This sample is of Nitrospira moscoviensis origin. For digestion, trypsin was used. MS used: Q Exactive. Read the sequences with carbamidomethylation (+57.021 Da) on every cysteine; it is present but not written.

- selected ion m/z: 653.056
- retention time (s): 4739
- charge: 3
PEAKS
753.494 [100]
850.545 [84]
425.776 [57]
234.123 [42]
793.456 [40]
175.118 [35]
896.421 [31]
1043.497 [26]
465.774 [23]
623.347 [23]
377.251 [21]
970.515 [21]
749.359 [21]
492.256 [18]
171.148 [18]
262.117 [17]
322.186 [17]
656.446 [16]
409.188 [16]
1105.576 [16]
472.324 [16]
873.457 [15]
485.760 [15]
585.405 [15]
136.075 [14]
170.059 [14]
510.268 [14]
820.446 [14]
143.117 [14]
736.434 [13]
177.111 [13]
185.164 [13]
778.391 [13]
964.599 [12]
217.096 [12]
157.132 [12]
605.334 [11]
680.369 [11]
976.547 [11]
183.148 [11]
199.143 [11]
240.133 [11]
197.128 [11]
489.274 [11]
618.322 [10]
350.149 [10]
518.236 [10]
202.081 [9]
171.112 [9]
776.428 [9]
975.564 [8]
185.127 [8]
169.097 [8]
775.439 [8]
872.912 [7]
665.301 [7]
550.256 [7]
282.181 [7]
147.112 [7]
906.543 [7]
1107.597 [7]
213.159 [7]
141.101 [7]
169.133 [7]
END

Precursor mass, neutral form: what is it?
Subtract 1.00728 from the m/z and multiply the result by 3: 1956.146 Da.

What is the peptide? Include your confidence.
IAHSTLLGLSNPPAILLAR
Estimated confidence: very strong, 99%

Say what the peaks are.
175.12 [y1+ +R], 472.32 [y4+ +LLA], 585.41 [y5+ +I], 656.45 [y6+ +A], 753.49 [y7+ +P], 377.25 [y7++], 850.55 [y8+ +P], 425.78 [y8++], 964.60 [y9+ +N], 185.13 [b2+ +IA], 322.19 [b3+ +H], 510.27 [b5+ +ST], 623.35 [b6+ +L], 736.43 [b7+ +L], 793.46 [b8+ +G], 906.54 [b9+ +L], 1107.60 [b11+ +SN], 492.26 [b5-H2O+], 605.33 [b6-H2O+], 775.44 [b8-H2O+], 975.56 [b10-H2O+], 157.13 [a2+], 141.10 [int(PA-CO)], 143.12 [int(LG-CO)], 169.10 [int(PA)], 171.11 [int(LG)], 202.08 [int(SN)], 282.18 [int(PAI)]
Further peaks fit a co-eluting peptide: NFFFMEVNTR/2 at m/z 652.81, with 262.12 [b2+], 409.19 [b3+], 489.27 [y4+], 618.32 [y5+], 749.36 [y6+], 896.42 [y7+], 1043.50 [y8+]